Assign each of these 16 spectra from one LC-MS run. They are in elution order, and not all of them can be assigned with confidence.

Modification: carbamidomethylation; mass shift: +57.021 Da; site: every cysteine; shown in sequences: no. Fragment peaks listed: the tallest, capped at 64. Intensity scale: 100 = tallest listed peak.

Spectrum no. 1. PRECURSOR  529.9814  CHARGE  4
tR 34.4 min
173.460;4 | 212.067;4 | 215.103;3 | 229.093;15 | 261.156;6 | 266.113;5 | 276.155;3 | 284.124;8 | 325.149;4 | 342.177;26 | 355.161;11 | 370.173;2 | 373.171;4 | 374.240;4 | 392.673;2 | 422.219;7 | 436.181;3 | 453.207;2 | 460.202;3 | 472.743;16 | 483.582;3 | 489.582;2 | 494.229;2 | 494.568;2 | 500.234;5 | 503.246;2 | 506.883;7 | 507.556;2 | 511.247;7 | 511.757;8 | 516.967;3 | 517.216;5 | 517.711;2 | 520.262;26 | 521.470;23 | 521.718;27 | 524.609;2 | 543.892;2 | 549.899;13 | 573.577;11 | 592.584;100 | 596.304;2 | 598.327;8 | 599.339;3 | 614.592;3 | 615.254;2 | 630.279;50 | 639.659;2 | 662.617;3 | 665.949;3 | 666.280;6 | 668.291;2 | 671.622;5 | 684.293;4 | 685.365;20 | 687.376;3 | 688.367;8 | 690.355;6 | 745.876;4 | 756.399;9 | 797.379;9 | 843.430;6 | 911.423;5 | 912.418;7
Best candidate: NNLGAEAPHQN[+0.9840]GECHPNEK - fair, 75% / none of these - speculative, 25%
Identified fragments: 276.155 [y2 +EK], 392.673 [y6^2+], 506.883 [y13^3+], 549.899 [y14^3+ +E], 573.577 [y15^3+ +A], 592.584 [y16^3+ +G], 630.279 [y17^3+ +L], 668.291 [y18^3+ +N], 229.093 [b2 +NN], 342.177 [b3 +L], 614.592 [b17^3+], 373.171 [y3-17], 212.067 [b2-17], 325.149 [b3-17], 453.207 [b5-17]

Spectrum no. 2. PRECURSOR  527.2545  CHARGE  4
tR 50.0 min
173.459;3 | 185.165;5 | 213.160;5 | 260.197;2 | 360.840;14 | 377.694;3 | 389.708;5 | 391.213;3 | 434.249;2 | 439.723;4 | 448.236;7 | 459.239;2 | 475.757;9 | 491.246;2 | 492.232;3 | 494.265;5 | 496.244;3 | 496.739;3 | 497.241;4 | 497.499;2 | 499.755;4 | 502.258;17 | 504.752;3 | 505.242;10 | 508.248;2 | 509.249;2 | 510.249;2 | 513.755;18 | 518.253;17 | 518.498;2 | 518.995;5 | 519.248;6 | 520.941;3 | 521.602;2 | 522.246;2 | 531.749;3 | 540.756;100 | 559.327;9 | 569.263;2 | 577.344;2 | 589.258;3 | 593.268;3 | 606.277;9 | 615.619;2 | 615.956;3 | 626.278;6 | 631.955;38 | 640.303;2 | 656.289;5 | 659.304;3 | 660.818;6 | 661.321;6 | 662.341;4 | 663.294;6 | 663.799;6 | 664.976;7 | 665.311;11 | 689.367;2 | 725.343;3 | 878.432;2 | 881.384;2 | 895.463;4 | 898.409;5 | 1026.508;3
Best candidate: IVKPN[+0.9840]NNNMPGGDGGLEHNK - speculative, 35% / IVKPNN[+0.9840]NNMPGGDGGLEHNK - speculative, 30% / IVKPNNN[+0.9840]NMPGGDGGLEHNK - speculative, 20% / none of these - speculative, 15%
Too few site-determining ions to place the modification firmly.
Identified fragments, assuming the first: 377.694 [y7^2+], 492.232 [y10^2+ +GGD], 540.756 [y11^2+ +P], 360.840 [y11^3+], 606.277 [y12^2+ +M], 663.294 [y13^2+ +N], 589.258 [y17^3+], 631.955 [y18^3+ +K], 664.976 [y19^3+ +V], 213.160 [b2 +IV], 391.213 [b7^2+], 895.463 [b8 +N], 448.236 [b8^2+], 1026.508 [b9 +M], 513.755 [b9^2+], 615.956 [b18^3+], 509.249 [y4-18], 531.749 [y11-18^2+], 878.432 [b8-17], 439.723 [b8-17^2+], 504.752 [b9-18^2+], 505.242 [b9-17^2+], 185.165 [a2], 663.799 [y13^2+ 13C], 665.311 [y19^3+ 13C]

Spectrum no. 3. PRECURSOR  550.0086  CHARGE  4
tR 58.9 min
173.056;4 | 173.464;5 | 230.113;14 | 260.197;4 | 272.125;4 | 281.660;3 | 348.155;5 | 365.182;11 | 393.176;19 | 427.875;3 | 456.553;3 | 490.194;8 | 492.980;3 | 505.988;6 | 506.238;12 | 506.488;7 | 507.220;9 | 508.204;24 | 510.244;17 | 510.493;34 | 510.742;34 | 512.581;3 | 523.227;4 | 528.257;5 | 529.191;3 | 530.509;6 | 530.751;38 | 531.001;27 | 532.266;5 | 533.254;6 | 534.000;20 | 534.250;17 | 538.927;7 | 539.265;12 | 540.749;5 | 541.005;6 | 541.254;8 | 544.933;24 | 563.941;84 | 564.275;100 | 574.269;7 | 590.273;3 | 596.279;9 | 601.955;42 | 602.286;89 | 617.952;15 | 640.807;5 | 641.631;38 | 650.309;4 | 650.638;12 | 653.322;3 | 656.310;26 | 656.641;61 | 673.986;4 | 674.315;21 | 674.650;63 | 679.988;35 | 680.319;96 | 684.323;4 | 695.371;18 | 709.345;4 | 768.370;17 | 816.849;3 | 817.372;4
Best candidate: unknown

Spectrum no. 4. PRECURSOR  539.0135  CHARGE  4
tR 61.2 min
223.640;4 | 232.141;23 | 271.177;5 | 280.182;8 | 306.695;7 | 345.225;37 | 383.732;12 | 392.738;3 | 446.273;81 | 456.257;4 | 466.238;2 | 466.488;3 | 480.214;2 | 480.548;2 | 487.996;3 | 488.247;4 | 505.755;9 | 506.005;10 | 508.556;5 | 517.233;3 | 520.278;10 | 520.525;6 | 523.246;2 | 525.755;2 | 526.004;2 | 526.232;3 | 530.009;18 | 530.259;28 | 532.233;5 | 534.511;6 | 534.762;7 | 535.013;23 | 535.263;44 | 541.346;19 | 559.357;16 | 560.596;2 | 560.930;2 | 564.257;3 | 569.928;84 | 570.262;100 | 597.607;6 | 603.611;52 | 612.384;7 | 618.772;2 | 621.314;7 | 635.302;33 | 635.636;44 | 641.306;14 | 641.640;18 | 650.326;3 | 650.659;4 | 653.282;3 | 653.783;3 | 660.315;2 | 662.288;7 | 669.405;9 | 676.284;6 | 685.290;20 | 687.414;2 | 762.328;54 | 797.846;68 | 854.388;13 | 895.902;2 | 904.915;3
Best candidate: DASPGRGS[+27.9949]HSQSSSPGALTLGR - speculative, 5% / DASPGRGSHSQSS[+27.9949]SPGALTLGR - speculative, 5% / DASPGRGSHSQS[+27.9949]SSPGALTLGR - speculative, 5% / DASPGRGSHSQSSS[+27.9949]PGALTLGR - speculative, 5% / none of these - fair, 80%
Too few site-determining ions to place the modification firmly.
Identified fragments, assuming the first: 232.141 [y2 +GR], 345.225 [y3 +L], 446.273 [y4 +T], 223.640 [y4^2+], 559.357 [y5 +L], 280.182 [y5^2+], 687.414 [y7 +GA], 392.738 [y8^2+ +P], 641.306 [b7], 685.290 [b14^2+], 762.328 [b16^2+ +PG], 508.556 [b16^3+], 797.846 [b17^2+ +A], 532.233 [b17^3+], 854.388 [b18^2+ +L], 569.928 [b18^3+], 904.915 [b19^2+ +T], 603.611 [b19^3+], 660.315 [b21^3+ +LG], 541.346 [y5-18], 271.177 [y5-18^2+], 612.384 [y6-18], 306.695 [y6-18^2+], 669.405 [y7-18], 383.732 [y8-18^2+], 676.284 [b14-18^2+], 895.902 [b19-18^2+], 534.511 [p-18^4+], 534.762 [p-17^4+], 570.262 [b18^3+ 13C]

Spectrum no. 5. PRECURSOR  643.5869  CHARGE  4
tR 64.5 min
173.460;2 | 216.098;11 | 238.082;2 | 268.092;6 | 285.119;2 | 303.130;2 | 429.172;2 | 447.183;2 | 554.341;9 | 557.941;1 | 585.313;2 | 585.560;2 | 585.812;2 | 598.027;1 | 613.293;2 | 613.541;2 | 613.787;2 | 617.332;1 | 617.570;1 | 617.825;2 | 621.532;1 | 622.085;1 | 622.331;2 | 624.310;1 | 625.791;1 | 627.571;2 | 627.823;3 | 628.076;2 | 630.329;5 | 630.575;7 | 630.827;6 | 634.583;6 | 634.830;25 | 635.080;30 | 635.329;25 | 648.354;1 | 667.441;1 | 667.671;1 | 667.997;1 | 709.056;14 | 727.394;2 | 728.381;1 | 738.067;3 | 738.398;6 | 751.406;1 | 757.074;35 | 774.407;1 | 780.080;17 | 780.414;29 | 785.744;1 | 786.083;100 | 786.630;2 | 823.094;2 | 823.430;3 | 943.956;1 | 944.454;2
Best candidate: SQSGSPVR[+28.0313]YQQETNVSQLPGRPK - speculative, 35% / none of these - fair, 65%
Identified fragments: 554.341 [y5], 727.394 [y13^2+], 709.056 [y18^3+], 738.067 [y19^3+ +S], 757.074 [y20^3+ +G], 786.083 [y21^3+ +S], 216.098 [b2 +SQ], 303.130 [b3 +S], 447.183 [b5 +GS], 285.119 [b3-18], 429.172 [b5-18], 943.956 [b17-18^2+], 944.454 [b17-17^2+], 738.398 [y19^3+ 13C]

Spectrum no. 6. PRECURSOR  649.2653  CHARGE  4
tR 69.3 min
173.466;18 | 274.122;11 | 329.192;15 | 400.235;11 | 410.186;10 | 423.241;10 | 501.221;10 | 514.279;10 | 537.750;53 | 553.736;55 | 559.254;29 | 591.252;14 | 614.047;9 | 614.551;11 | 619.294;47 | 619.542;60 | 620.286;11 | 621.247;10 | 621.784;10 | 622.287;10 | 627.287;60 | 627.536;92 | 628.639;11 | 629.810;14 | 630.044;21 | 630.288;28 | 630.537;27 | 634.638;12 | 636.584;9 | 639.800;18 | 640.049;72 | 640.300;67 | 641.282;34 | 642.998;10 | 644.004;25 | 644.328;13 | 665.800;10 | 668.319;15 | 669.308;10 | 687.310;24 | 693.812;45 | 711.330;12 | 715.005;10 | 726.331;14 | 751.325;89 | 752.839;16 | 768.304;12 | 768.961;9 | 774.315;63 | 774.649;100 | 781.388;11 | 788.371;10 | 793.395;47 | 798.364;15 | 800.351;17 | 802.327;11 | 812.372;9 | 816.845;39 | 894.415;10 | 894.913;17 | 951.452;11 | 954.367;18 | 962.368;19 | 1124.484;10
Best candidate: LCN[+0.9840]GIQDCMDGSDEGAHCRELR - good, 85% / none of these - speculative, 15%
Share of listed intensity explained: 30%
Identified fragments: 621.784 [y10^2+], 693.812 [y12^2+ +GS], 751.325 [y13^2+ +D], 501.221 [y13^3+], 816.845 [y14^2+ +M], 954.367 [y16^2+ +DC], 636.584 [y16^3+], 774.315 [y20^3+], 274.122 [b2 +LC], 559.254 [b5 +N[+0.9840]GI], 687.310 [b6 +Q], 962.368 [b8 +DC], 622.287 [y10^2+ 13C], 774.649 [y20^3+ 13C]

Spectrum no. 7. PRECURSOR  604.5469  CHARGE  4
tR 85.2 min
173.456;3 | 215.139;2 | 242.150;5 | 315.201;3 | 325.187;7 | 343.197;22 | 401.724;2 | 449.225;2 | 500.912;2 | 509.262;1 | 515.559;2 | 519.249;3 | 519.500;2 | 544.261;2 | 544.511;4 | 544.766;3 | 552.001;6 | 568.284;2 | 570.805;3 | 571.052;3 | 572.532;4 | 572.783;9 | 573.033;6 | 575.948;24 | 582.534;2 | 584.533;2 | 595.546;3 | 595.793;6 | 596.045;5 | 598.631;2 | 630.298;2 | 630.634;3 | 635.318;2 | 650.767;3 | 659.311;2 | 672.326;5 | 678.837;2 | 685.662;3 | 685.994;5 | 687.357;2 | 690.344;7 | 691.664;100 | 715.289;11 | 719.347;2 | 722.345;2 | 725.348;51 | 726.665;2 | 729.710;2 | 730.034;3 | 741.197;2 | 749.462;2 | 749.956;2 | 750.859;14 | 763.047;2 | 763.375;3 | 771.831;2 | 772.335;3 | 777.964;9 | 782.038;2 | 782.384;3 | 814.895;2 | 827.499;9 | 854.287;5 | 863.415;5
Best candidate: AGITPSYPQGSSWEHVSNN[+0.9840]VRK - tentative, 45% / AGITPSYPQGSSWEHVSN[+0.9840]NVRK - tentative, 40% / none of these - speculative, 15%
Too few site-determining ions to place the modification firmly.
Identified fragments, assuming the first: 635.318 [y10^2+], 678.837 [y11^2+ +S], 722.345 [y12^2+ +S], 750.859 [y13^2+ +G], 500.912 [y13^3+], 814.895 [y14^2+ +Q], 863.415 [y15^2+ +P], 575.948 [y15^3+], 630.298 [y16^3+ +Y], 659.311 [y17^3+ +S], 691.664 [y18^3+ +P], 725.348 [y19^3+ +T], 544.261 [y19^4+], 763.047 [y20^3+ +I], 572.532 [y20^4+], 782.038 [y21^3+ +G], 242.150 [b3 +AGI], 343.197 [b4 +T], 690.344 [b7 +PSY], 325.187 [b4-18], 509.262 [b6-18], 672.326 [b7-18], 315.201 [a4], 215.139 [int. IT], 544.511 [y19^4+ 13C], 544.766 [y19^4+ 13C2], 572.783 [y20^4+ 13C], 573.033 [y20^4+ 13C2], 630.634 [y16^3+ 13C], 763.375 [y20^3+ 13C]

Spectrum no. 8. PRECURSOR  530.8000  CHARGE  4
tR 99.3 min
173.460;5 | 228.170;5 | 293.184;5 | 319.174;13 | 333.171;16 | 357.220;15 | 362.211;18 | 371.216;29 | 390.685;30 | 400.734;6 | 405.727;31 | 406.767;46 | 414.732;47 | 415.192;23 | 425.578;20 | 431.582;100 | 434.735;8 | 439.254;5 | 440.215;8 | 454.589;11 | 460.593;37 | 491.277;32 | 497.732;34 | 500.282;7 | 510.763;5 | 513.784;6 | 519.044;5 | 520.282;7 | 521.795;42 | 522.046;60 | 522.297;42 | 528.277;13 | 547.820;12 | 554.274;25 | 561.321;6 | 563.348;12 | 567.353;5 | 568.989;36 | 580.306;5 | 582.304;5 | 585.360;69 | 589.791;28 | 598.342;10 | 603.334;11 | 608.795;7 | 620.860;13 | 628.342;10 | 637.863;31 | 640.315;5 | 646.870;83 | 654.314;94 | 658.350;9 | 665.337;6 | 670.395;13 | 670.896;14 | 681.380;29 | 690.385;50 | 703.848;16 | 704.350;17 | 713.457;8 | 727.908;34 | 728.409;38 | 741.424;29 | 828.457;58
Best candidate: LREQTLSPTIIN[+0.9840]GLHSIAR - fair, 75% / none of these - speculative, 25%
Identified fragments: 434.735 [y8^2+], 491.277 [y9^2+ +I], 547.820 [y10^2+ +I], 598.342 [y11^2+ +T], 646.870 [y12^2+ +P], 431.582 [y12^3+], 690.385 [y13^2+ +S], 460.593 [y13^3+], 628.342 [b5], 741.424 [b6 +L], 371.216 [b6^2+], 828.457 [b7 +S], 414.732 [b7^2+], 513.784 [b9^2+ +PT], 637.863 [y12-18^2+], 681.380 [y13-18^2+], 362.211 [b6-18^2+], 405.727 [b7-18^2+], 561.321 [b10-18^2+]

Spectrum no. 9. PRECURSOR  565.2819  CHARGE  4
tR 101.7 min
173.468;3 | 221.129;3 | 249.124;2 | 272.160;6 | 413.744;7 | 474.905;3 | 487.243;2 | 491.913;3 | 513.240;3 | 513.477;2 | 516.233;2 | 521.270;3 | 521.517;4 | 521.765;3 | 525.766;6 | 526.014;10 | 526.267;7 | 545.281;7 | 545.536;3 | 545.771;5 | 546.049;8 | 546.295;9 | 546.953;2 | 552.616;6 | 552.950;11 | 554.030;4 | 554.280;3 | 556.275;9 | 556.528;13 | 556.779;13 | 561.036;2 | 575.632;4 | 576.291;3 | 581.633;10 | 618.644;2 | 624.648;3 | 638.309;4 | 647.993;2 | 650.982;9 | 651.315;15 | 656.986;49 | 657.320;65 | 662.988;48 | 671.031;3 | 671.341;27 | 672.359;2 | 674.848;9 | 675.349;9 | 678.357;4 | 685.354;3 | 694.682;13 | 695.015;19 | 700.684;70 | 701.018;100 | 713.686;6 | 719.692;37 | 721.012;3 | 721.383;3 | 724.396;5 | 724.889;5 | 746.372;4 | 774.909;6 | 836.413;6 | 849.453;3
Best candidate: TGIS[+27.9949]EGHTVYIVHDGFEGLAK - fair, 75% / none of these - speculative, 25%
Identified fragments: 721.383 [y7], 836.413 [y8 +D], 487.243 [y9^2+ +H], 674.848 [y12^2+ +YIV], 774.909 [y14^2+ +TV], 581.633 [y16^3+ +GH], 624.648 [y17^3+ +E], 662.988 [y18^3+ +S[+27.9949]], 700.684 [y19^3+ +I], 525.766 [y19^4+], 719.692 [y20^3+ +G], 272.160 [b3 +TGI], 516.233 [b5 +S[+27.9949]E], 474.905 [b13^3+], 526.014 [y19^4+ 13C], 526.267 [y19^4+ 13C2], 675.349 [y12^2+ 13C], 701.018 [y19^3+ 13C]

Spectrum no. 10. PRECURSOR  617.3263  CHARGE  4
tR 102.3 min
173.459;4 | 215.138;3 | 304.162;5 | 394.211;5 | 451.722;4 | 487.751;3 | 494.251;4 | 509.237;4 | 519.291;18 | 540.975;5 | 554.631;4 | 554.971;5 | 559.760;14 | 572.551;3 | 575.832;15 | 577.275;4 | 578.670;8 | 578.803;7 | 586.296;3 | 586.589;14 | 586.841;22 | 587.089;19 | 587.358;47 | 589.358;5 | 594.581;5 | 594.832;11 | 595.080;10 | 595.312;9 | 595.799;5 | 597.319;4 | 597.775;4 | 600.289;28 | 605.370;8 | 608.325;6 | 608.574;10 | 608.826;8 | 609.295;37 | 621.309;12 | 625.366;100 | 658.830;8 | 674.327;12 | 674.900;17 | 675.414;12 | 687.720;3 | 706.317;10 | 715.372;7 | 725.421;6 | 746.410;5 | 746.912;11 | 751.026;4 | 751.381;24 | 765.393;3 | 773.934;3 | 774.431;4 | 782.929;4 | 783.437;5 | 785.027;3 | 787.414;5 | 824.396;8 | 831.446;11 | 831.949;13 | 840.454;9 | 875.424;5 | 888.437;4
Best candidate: LRDSAMIDDTVVIPSHQVSALAK - good, 90%
Share of listed intensity explained: 47%
Identified fragments: 519.291 [y10^2+], 575.832 [y11^2+ +I], 625.366 [y12^2+ +V], 674.900 [y13^2+ +V], 725.421 [y14^2+ +T], 840.454 [y16^2+ +DD], 674.327 [b6], 787.414 [b7 +I], 394.211 [b7^2+], 451.722 [b8^2+ +D], 509.237 [b9^2+ +D], 559.760 [b10^2+ +T], 609.295 [b11^2+ +V], 658.830 [b12^2+ +V], 715.372 [b13^2+ +I], 773.934 [y15-18^2+], 774.431 [y15-17^2+], 831.446 [y16-18^2+], 600.289 [b11-18^2+], 831.949 [y16-18^2+ 13C]

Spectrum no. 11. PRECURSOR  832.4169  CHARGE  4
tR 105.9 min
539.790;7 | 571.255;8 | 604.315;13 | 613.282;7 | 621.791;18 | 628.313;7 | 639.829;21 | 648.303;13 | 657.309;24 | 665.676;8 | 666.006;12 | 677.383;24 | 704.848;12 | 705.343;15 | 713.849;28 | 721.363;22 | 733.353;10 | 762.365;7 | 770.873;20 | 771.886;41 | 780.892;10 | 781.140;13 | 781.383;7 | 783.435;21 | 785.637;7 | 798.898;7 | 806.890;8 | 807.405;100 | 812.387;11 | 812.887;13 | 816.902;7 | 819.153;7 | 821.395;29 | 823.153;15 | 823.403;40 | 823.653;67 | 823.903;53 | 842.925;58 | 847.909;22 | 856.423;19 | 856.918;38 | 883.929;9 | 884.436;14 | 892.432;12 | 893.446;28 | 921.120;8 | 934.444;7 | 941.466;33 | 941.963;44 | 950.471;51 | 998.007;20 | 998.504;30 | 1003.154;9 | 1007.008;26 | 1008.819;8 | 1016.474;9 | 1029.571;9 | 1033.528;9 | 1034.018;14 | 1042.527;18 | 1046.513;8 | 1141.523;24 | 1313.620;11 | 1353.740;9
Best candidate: STLTYQRN[+0.9840]NYALNTAATYAEPYRPVQYR selected as M+1 - tentative, 50% / STLTYQRNN[+0.9840]YALNTAATYAEPYRPVQYR selected as M+1 - speculative, 25% / STLTYQ[+0.9840]RNNYALNTAATYAEPYRPVQYR selected as M+1 - speculative, 15%
Identified fragments, assuming the first: 539.790 [y8^2+], 604.315 [y9^2+ +E], 639.829 [y10^2+ +A], 721.363 [y11^2+ +Y], 771.886 [y12^2+ +T], 807.405 [y13^2+ +A], 842.925 [y14^2+ +A], 893.446 [y15^2+ +T], 950.471 [y16^2+ +N], 1007.008 [y17^2+ +L], 1042.527 [y18^2+ +A], 1008.819 [y25^3+], 1046.513 [y26^3+ +L], 621.791 [b10^2+], 1313.620 [b11 +A], 657.309 [b11^2+], 713.849 [b12^2+ +L], 770.873 [b13^2+ +N], 821.395 [b14^2+ +T], 856.918 [b15^2+ +A], 892.432 [b16^2+ +A], 921.120 [b24^3+], 798.898 [y13-17^2+], 884.436 [y15-18^2+], 941.466 [y16-18^2+], 941.963 [y16-17^2+], 998.007 [y17-18^2+], 998.504 [y17-17^2+], 1033.528 [y18-18^2+], 1034.018 [y18-17^2+], 613.282 [b10-17^2+], 648.303 [b11-18^2+], 704.848 [b12-18^2+], 705.343 [b12-17^2+], 762.365 [b13-17^2+], 812.387 [b14-18^2+], 812.887 [b14-17^2+], 847.909 [b15-18^2+], 883.929 [b16-17^2+], 934.444 [b17-17^2+]

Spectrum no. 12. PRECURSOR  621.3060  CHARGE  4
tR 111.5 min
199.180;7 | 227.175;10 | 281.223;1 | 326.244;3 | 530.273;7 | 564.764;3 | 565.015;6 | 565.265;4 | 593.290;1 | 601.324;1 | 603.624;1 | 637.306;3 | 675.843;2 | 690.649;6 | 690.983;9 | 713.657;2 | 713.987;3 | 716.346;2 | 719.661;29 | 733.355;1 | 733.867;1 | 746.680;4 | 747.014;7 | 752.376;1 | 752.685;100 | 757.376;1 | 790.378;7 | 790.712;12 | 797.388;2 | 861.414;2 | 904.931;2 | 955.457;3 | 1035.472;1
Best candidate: ILVSCTSQQDLHEW[+31.9898]VEHLQK - fair, 75% / none of these - speculative, 25%
Identified fragments: 675.843 [y10^2+], 733.355 [y11^2+ +D], 797.388 [y12^2+ +Q], 861.414 [y13^2+ +Q], 904.931 [y14^2+ +S], 603.624 [y14^3+], 955.457 [y15^2+ +T], 637.306 [y15^3+], 1035.472 [y16^2+ +C], 690.649 [y16^3+], 719.661 [y17^3+ +S], 752.685 [y18^3+ +V], 564.764 [y18^4+], 790.378 [y19^3+ +L], 227.175 [b2 +IL], 326.244 [b3 +V], 199.180 [a2], 565.015 [y18^4+ 13C], 565.265 [y18^4+ 13C2], 690.983 [y16^3+ 13C], 790.712 [y19^3+ 13C]

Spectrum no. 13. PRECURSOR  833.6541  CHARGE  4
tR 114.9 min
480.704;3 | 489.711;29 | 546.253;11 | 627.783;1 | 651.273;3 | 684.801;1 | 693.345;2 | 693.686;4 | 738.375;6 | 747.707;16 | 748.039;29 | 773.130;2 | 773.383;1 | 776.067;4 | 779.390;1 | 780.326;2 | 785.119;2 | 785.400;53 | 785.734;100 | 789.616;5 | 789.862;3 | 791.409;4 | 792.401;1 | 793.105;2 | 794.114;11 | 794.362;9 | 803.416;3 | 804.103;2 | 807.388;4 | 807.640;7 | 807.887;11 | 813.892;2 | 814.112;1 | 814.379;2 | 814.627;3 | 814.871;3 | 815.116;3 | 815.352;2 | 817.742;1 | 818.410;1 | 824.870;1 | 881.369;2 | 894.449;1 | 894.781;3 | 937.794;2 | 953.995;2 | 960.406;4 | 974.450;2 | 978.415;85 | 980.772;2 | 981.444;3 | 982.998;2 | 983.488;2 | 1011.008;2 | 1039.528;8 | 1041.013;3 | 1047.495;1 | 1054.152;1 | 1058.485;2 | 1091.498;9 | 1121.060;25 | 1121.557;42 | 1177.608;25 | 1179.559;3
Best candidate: ADFREPNAQVSRPIPDIGGGYIPTEEEW[+31.9898]R - speculative, 35% / none of these - fair, 65%
Identified fragments: 651.273 [y4], 780.326 [y5 +E], 881.369 [y6 +T], 978.415 [y7 +P], 489.711 [y7^2+], 1091.498 [y8 +I], 546.253 [y8^2+], 627.783 [y9^2+ +Y], 684.801 [y11^2+ +GG], 791.409 [b14^2+], 953.995 [b17^2+ +PDI], 1011.008 [b19^2+ +GG], 1039.528 [b20^2+ +G], 693.345 [b20^3+], 1121.060 [b21^2+ +Y], 747.707 [b21^3+], 1177.608 [b22^2+ +I], 785.400 [b22^3+], 817.742 [b23^3+ +P], 894.449 [b25^3+ +TE], 960.406 [y7-18], 480.704 [y7-18^2+], 748.039 [b21^3+ 13C], 785.734 [b22^3+ 13C], 894.781 [b25^3+ 13C], 1121.557 [b21^2+ 13C]

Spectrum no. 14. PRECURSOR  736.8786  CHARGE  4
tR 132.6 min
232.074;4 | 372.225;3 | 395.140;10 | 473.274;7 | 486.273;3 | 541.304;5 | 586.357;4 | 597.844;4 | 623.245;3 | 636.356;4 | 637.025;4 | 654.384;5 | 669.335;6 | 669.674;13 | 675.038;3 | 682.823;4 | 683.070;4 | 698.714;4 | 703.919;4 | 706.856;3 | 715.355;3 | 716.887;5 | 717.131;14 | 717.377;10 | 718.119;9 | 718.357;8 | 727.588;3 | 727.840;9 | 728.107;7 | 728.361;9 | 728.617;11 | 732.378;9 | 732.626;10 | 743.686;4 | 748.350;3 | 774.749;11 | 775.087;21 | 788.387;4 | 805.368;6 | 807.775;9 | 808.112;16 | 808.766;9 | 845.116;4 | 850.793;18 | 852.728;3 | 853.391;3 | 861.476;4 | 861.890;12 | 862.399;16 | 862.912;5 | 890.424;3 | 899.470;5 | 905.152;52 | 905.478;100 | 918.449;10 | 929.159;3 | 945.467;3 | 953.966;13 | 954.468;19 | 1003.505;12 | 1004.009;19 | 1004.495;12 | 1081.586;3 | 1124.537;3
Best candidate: CAYEVTQAN[+0.9840]GKWEVLIGSTHILTPQK - good, 85% / CAYEVTQANGKWEVLIGSTHILTPQK selected as M+1 - speculative, 10%
Share of listed intensity explained: 36%
Identified fragments, assuming the first: 372.225 [y3 +PQK], 473.274 [y4 +T], 586.357 [y5 +L], 1081.586 [y10], 541.304 [y10^2+], 597.844 [y11^2+ +I], 654.384 [y12^2+ +L], 703.919 [y13^2+ +V], 861.476 [y15^2+ +WE], 636.356 [y17^3+ +GK], 774.749 [y21^3+], 807.775 [y22^3+ +V], 850.793 [y23^3+ +E], 905.152 [y24^3+ +Y], 232.074 [b2 +CA], 395.140 [b3 +Y], 623.245 [b5 +EV], 1004.495 [b18^2+], 732.378 [p-18^4+], 732.626 [p-17^4+], 775.087 [y21^3+ 13C], 808.112 [y22^3+ 13C]

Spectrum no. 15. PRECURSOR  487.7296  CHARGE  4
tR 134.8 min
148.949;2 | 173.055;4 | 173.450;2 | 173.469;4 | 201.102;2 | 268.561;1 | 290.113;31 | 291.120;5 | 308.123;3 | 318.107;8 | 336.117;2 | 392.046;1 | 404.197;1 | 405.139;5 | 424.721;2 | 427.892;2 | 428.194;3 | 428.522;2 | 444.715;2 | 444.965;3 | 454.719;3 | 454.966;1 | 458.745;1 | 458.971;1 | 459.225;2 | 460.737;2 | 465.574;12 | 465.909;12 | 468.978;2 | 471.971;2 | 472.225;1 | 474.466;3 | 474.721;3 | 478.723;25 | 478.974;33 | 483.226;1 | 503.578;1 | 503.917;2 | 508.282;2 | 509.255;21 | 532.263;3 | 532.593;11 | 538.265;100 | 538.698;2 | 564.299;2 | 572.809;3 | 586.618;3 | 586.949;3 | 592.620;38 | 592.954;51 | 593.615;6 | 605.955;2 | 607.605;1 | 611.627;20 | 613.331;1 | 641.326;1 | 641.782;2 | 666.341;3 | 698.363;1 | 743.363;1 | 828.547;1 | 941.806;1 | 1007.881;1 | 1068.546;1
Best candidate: N[+0.9840]GYSMNHQVIHWFWK - good, 95%
Share of listed intensity explained: 63%
Identified fragments: 666.341 [y4], 458.745 [y6^2+ +IH], 508.282 [y7^2+ +V], 465.574 [y10^3+ +NHQ], 509.255 [y11^3+ +M], 538.265 [y12^3+ +S], 592.620 [y13^3+ +Y], 444.715 [y13^4+], 611.627 [y14^3+ +G], 458.971 [y14^4+], 173.055 [b2 +N[+0.9840]G], 336.117 [b3 +Y], 641.782 [b11^2+], 428.194 [b11^3+], 318.107 [b3-18], 405.139 [b4-18], 308.123 [a3], 483.226 [p-18^4+], 444.965 [y13^4+ 13C], 459.225 [y14^4+ 13C], 465.909 [y10^3+ 13C], 592.954 [y13^3+ 13C]

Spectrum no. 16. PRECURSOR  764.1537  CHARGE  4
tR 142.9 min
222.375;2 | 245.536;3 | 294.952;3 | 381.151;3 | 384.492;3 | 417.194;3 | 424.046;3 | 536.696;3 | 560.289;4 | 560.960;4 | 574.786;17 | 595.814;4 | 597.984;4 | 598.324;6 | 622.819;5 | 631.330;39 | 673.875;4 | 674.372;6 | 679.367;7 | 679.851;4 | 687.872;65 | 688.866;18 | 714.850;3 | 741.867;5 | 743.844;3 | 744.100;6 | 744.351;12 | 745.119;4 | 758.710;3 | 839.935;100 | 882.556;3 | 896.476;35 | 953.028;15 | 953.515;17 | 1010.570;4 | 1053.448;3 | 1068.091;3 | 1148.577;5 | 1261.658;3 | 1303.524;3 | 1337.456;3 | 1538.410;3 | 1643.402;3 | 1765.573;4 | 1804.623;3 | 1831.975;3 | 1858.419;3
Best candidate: unknown

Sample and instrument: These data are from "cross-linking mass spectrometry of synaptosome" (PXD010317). The sample was sourced from Mus musculus. Sample conditions: run type: fraction series; strain: C57BL/6; material: hippocampus; extract: synaptosome fraction; treatment: DSSO cross-linking; fraction: SCX fraction 17. The peptides result from digestion with trypsin. Instrument = LTQ Orbitrap Elite; fragmentation = CID.